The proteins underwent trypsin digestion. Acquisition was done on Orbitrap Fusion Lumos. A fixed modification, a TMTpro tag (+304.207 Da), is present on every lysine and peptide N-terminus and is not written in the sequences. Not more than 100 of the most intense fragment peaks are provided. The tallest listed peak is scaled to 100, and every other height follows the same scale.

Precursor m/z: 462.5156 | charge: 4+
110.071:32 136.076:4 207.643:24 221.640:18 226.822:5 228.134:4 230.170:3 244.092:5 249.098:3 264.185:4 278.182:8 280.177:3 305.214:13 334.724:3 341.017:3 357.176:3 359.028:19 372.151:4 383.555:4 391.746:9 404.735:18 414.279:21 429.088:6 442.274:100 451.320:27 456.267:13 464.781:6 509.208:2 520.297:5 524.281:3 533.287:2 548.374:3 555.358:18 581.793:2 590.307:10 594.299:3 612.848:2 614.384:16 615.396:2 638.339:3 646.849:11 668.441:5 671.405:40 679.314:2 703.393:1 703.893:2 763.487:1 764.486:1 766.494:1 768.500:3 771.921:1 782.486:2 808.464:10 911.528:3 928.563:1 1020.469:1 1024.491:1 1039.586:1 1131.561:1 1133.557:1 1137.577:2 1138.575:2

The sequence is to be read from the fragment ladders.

With m/z 462.5156 and charge 4+, the precursor has a neutral mass of 1846.033 Da.

y series (read from the C-terminus; start 19.018, water plus a proton):
y1 451.320: +432.302 = K(+304.21)
y2 614.384: +163.064 = Y
y3 671.405: +57.021 = G
y4 808.464: +137.059 = H
From the final y ion to the whole peptide (MH+): 1038.58 = a gap, left open

b series, N-terminal end first, starting from the mass of a proton (1.007):
b1 442.274: +441.267 = H with the terminal +304.21
b2 555.358: +113.084 = L/I
b3 668.441: +113.083 = L/I
b4 782.486: +114.045 = N
b5 911.528: +129.042 = E
b6 1039.586: +128.058 = Q

Matched to HILNEQHGYK, 1846.035 Da calc. Caveat: nothing in these steps tells L from I.

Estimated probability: 99%
Matched peaks:
ion	m/z
y1	451.320
y2	614.384
y3	671.405
y4	808.464
y4++	404.735
y6++	533.287
y7++	590.307
y8++	646.849
y9++	703.393
b1	442.274
b1++	221.640
b2	555.358
b2++	278.182
b3	668.441
b3++	334.724
b4	782.486
b4++	391.746
b5	911.528
b5++	456.267
b6	1039.586
b6++	520.297
y6-H2O++	524.281
y7-NH3++	581.793
y8-NH3++	638.339
a1	414.279
internal LN	228.134
internal NE	244.092
internal LNE	357.176
internal NEQ	372.151
internal NEQH	509.208
imm. H	110.071
imm. Y	136.076
tag ion	305.214
y9++ iso1	703.893